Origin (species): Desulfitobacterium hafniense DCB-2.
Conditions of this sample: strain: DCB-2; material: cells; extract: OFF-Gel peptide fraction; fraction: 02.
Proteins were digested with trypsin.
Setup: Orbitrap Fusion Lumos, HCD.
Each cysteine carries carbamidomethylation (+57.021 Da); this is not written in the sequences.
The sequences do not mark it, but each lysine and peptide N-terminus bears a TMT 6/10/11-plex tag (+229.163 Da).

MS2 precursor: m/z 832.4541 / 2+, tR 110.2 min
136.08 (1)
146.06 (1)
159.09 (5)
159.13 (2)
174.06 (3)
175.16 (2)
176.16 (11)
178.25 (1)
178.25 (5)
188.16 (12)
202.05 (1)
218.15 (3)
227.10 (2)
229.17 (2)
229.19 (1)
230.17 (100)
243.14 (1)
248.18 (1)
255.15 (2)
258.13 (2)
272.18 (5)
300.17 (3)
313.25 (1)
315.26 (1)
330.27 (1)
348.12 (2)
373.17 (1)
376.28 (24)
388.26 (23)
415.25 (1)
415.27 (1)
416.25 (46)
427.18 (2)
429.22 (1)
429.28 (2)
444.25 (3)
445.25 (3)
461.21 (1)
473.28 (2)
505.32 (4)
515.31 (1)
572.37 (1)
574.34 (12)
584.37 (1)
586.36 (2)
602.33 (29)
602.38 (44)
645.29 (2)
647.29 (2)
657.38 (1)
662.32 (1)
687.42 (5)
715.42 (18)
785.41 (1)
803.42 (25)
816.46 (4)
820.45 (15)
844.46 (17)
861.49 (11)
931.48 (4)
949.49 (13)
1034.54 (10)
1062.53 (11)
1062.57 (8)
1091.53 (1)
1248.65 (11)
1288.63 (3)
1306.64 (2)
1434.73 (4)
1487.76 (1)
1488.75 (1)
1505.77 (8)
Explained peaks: {"y1 +K": 376.28, "y2 +E": 505.32, "y3 +P": 602.38, "y4 +W[Dioxidation]": 820.45, "y5 +E": 949.49, "y6 +L": 1062.57, "y7 +W": 1248.65, "b1 +W": 416.25, "b2 +W": 602.33, "b3 +L": 715.42, "b4 +E": 844.46, "b5 +W[Dioxidation]": 1062.53, "b7 +PE": 1288.63, "y3-H2O": 584.37, "y4-NH3": 803.42, "y5-H2O": 931.48, "a1": 388.26, "a2": 574.34, "a3": 687.42, "a4": 816.46, "a5": 1034.54, "int PE": 227.10, "int LE": 243.14, "int WL-CO": 272.18, "int WL": 300.17, "int EW[Dioxidation]": 348.12, "int WLE": 429.22, "int LEW[Dioxidation]": 461.21, "int WLEW[Dioxidation]": 647.29, "W immonium": 159.09, "cleaved tag": 230.17}
Rank 1: WWLEW[Dioxidation]PEK
Match confidence: 90%
Modifications: dioxidation on W5; Error: +7.5 ppm; Intensity explained: 81%; Measured neutral mass: 1662.894 Da